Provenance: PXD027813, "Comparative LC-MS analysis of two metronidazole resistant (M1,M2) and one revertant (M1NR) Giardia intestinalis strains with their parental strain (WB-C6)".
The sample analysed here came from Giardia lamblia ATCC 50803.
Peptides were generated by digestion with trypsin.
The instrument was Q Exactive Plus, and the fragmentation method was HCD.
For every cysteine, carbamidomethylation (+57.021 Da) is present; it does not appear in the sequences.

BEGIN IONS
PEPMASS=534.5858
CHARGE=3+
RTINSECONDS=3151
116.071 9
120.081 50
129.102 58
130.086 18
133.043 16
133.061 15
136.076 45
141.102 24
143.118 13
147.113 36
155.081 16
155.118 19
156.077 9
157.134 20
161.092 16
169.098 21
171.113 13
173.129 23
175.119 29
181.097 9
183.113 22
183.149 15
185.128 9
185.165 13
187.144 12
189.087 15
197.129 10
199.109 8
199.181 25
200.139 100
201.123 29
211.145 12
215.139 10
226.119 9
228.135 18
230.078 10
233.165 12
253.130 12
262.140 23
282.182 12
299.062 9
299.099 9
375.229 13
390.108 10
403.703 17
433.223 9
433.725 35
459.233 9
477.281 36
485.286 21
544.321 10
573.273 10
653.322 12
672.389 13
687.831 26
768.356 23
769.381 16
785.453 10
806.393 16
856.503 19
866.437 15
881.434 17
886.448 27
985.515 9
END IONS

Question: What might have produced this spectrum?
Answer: NINDCVTCHLIDK 0.99

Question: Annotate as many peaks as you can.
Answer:
a_2	200.139
y_1-H2O	129.102
y_1	147.113
y_7	886.448
y_2	262.140
y_1-NH3	130.086
b_2	228.135
immonium C(cam)	133.043
y_3	375.229
internal NDC	390.108
y_9++	573.273
y_8	985.515

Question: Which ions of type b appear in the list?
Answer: b2.

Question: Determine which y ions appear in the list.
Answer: y1, y2, y3, y7, y8 and y9.

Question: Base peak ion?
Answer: m/z 200.139 represents a_2, namely the first 2 residues (NI), charge 1+, minus CO.